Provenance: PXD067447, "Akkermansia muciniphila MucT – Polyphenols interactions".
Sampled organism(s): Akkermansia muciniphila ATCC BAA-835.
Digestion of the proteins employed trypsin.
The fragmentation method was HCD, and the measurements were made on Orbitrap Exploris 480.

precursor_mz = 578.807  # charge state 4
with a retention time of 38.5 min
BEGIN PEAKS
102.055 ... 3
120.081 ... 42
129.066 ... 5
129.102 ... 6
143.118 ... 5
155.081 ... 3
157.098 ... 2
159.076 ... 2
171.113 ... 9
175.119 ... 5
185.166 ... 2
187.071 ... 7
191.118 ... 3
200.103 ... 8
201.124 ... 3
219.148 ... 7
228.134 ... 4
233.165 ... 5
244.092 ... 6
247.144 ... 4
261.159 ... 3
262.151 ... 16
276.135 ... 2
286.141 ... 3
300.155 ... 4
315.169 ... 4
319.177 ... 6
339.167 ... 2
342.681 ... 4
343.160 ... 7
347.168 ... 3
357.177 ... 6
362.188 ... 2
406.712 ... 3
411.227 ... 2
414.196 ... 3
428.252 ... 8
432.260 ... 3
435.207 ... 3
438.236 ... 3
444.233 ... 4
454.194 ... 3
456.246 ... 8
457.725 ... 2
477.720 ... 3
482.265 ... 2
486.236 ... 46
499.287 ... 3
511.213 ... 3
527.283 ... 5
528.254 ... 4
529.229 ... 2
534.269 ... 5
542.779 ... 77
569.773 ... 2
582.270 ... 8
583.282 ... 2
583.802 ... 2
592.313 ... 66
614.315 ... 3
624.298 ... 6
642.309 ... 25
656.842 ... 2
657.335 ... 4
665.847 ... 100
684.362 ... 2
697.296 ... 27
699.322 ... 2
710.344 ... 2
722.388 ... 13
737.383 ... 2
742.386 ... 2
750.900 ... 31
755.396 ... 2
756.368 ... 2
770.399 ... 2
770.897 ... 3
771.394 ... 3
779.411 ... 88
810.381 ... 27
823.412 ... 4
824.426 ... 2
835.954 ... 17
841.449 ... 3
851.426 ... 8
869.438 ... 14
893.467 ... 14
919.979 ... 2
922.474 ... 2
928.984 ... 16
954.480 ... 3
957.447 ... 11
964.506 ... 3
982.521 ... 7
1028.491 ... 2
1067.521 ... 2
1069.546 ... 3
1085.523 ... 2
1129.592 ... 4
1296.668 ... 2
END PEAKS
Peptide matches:
- LGEGVADLGGLFVLGTERHESR (confidence 99%)
Mods: none | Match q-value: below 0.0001 | Precursor neutral mass: 2311.199 Da | Residues the ladder does not order: L1-G2, T16-E17, H19-E20
Peak labels:
ion	m/z
y1	175.12
y2	262.15
y4	528.25
y5++	342.68
y7++	457.73
y8++	486.24
y9++	542.78
y9+++	362.19
y10++	592.31
y11++	665.85
y11+++	444.23
y12++	722.39
y13++	750.90
y14++	779.41
y15++	835.95
y16++	893.47
y17++	928.98
b2	171.11
b3	300.16
b4	357.18
b5	456.25
b6	527.28
b7	642.31
b8	755.40
b10	869.44
b11	982.52
b12	1129.59
b21++	1069.55
y8-NH3++	477.72
y9-NH3	1067.52
y9-NH3++	534.27
y10-NH3++	583.80
y11-H2O++	656.84
y11-NH3++	657.34
y13-NH3++	742.39
y14-H2O++	770.40
y14-NH3++	770.90
y17-H2O++	919.98
b4-H2O	339.17
b5-H2O	438.24
b7-H2O	624.30
b8-H2O	737.38
b10-H2O	851.43
b11-H2O	964.51
a2	143.12
a5	428.25
a6	499.29
a7	614.32
internal-GV-CO	129.10
internal-GV	157.10
internal-GT	159.08
internal-GE	187.07
internal-FV-CO	219.15
internal-GVA	228.13
internal-LF-CO	233.17
internal-GEG	244.09
internal-FV	247.14
internal-LF	261.16
internal-EGV	286.14
internal-GEGV	343.16
immonium E	102.06
immonium F	120.08
y14-NH3++ 13C	771.39